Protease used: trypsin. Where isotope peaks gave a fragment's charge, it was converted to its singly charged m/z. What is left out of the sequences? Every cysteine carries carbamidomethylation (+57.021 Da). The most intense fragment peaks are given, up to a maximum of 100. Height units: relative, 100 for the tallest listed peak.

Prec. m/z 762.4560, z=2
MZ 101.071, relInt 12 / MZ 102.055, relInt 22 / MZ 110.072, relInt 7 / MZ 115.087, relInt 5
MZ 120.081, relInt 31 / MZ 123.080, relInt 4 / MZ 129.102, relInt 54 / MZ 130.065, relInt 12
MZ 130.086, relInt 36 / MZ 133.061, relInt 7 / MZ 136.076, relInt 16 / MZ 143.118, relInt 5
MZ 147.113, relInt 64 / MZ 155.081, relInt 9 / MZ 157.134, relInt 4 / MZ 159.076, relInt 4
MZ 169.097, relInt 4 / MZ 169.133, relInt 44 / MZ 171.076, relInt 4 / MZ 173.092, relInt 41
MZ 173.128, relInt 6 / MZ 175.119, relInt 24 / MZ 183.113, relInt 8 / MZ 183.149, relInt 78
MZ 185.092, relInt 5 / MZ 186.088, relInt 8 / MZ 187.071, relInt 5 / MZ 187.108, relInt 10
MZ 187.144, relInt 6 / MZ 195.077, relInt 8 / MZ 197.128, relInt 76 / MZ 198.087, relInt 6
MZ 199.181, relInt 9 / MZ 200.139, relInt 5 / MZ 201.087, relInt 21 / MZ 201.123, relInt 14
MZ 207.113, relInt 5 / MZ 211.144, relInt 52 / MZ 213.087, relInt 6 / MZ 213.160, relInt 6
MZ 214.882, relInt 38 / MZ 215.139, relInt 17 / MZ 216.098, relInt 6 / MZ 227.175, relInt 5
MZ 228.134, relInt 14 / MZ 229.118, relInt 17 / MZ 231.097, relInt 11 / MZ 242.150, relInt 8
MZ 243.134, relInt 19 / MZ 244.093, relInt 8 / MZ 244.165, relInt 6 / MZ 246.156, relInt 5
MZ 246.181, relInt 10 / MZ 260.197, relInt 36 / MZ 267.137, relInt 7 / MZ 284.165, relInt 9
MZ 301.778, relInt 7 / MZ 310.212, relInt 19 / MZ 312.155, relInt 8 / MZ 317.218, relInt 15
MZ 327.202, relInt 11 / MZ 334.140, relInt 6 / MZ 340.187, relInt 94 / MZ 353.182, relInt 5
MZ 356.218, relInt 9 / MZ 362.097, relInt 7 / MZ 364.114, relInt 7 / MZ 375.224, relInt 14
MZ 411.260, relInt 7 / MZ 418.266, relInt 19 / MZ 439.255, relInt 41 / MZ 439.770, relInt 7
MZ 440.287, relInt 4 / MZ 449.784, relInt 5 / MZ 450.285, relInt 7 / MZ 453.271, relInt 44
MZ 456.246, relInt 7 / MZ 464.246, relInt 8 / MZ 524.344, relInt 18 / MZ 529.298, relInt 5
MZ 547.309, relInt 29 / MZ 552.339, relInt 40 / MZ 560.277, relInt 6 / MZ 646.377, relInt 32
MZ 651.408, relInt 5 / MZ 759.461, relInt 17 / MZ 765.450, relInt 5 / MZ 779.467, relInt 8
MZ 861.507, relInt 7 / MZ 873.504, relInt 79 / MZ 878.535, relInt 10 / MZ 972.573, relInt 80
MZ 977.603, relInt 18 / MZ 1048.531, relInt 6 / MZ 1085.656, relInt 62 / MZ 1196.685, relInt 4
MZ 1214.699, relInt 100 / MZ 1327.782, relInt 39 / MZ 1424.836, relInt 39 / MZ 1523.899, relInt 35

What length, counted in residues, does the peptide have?
Its length is 14 residues.

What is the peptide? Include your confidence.
VPIELVNLVETAVK
Match probability: 99%

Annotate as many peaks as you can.
147.113 → y1
246.181 → y2
317.218 → y3
418.266 → y4
547.309 → y5
646.377 → y6
759.461 → y7
873.504 → y8
972.573 → y9
1085.656 → y10
1214.699 → y11
1327.782 → y12
1424.836 → y13
197.128 → b2
310.212 → b3
439.255 → b4
552.339 → b5
651.408 → b6
765.450 → b7
878.535 → b8
977.603 → b9
129.102 → y1-18
130.086 → y1-17
529.298 → y5-18
1196.685 → y11-18
861.507 → b8-17
169.133 → a2
411.260 → a4
524.344 → a5
1523.899 → parent
155.081 → internal-TA-18
173.092 → internal-TA
183.149 → internal-PI-28
200.139 → internal-NL-28
201.123 → internal-VE-28
211.144 → internal-PI
213.087 → internal-ET-18
213.160 → internal-LV
215.139 → internal-IE-28
228.134 → internal-NL
229.118 → internal-VE
231.097 → internal-ET
243.134 → internal-IE
327.202 → internal-LVN
340.187 → internal-PIE
356.218 → internal-IEL
440.287 → internal-LVNL
453.271 → internal-PIEL
456.246 → internal-ELVN
102.055 → immonium E

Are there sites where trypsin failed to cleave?
No site was missed.

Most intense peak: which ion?
The ion y11 accounts for m/z 1214.699: the last 11 residues (ELVNLVETAVK), charge 1+.

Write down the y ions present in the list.
y1, y2, y3, y4, y5, y6, y7, y8, y9, y10, y11, y12 and y13.

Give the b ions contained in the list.
b2, b3, b4, b5, b6, b7, b8 and b9.